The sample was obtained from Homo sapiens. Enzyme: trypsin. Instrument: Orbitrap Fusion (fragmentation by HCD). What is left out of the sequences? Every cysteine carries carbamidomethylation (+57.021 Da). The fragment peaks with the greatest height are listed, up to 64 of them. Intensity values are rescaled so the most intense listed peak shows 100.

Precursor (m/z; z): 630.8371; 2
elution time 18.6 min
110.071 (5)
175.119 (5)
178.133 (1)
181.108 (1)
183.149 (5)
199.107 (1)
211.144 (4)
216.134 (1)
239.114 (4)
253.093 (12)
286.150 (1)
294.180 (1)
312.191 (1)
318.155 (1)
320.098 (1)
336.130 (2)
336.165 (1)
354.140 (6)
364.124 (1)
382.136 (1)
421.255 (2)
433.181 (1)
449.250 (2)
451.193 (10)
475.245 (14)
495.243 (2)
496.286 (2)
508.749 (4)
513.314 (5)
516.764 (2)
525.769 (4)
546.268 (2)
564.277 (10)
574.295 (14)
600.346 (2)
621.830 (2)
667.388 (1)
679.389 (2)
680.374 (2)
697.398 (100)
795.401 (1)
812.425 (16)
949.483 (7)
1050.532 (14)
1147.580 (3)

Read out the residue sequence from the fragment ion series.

Precursor m/z 630.8371, charge 2+, neutral mass 1259.660 Da.

y ladder (C-terminus first), start = water + proton (19.018):
y1 175.119: +156.101 = R
y? 513.314: +338.195 = a gap (residues unknown)
y? 600.346: +87.032 = S
y? 697.398: +97.052 = P
y? 812.425: +115.027 = D
y? 949.483: +137.058 = H
y? 1050.532: +101.049 = T
y? 1147.580: +97.048 = P
From the last y ion to the intact peptide (MH+): 113.09 = L/I

The b ions, taken from the N-terminus, build up from a proton (1.007):
b2 211.144: +210.137 = possibly L/I + P
b3 312.191: +101.047 = T
b4 449.250: +137.059 = H
b5 564.277: +115.027 = D

That gives LPTHDPS{338.195}R; these steps do not settle the rest. Any L could be I.

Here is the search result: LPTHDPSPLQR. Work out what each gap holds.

338.195: PLQ, 338.195 by calculation
Total: 1259.662 Da calculated, 1259.660 Da from the precursor.

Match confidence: near certain
Assigned peaks: 110.07 [immonium H]; 175.12 [y1]; 183.15 [a2]; 199.11 [internal-PT]; 211.14 [b2]; 239.11 [internal-TH]; 253.09 [internal-HD]; 286.15 [y2-NH3]; 294.18 [b3-H2O]; 312.19 [b3]; 318.16 [internal-PTH-H2O]; 336.13 [internal-THD-H2O]; 336.17 [internal-PTH]; 354.14 [internal-THD]; 421.26 [a4]; 449.25 [b4]; 451.19 [internal-PTHD]; 475.25 [y8^2+]; 496.29 [y4-NH3]; 513.31 [y4]; 516.76 [y9-H2O^2+]; 525.77 [y9^2+]; 546.27 [b5-H2O]; 564.28 [b5]; 574.30 [y10^2+]; 600.35 [y5]; 621.83 [p-H2O^2+]; 679.39 [y6-H2O]; 680.37 [y6-NH3]; 697.40 [y6]; 795.40 [y7-NH3]; 812.43 [y7]; 949.48 [y8]; 1050.53 [y9]; 1147.58 [y10]